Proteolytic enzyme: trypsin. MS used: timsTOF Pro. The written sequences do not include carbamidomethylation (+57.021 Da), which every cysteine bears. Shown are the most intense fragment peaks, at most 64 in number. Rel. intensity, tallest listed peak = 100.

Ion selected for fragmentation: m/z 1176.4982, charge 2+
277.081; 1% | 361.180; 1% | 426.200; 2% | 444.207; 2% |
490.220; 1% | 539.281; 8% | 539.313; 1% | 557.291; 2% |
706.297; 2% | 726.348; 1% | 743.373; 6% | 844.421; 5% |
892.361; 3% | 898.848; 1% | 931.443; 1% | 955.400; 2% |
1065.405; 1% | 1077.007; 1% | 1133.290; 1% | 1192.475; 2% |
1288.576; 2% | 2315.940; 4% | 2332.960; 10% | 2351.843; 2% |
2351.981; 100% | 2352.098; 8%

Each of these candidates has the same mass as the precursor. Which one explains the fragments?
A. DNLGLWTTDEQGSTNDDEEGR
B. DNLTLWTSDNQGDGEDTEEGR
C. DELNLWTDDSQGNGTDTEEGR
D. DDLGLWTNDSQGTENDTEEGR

B, i.e. DNLTLWTSDNQGDGEDTEEGR. How many b and y ions does each candidate match? 2 for A, 11 for B, 3 for C and 3 for D.

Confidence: very strong, 99%
Peak identities:
2351.98 → prec
539.28 → b5-18
743.37 → b6
844.42 → b7
892.36 → y8
444.21 → b4
1192.48 → y11
426.20 → b4-18
1288.58 → b11
557.29 → b5
706.30 → y6
726.35 → b6-17
931.44 → b8
361.18 → y3
490.22 → y4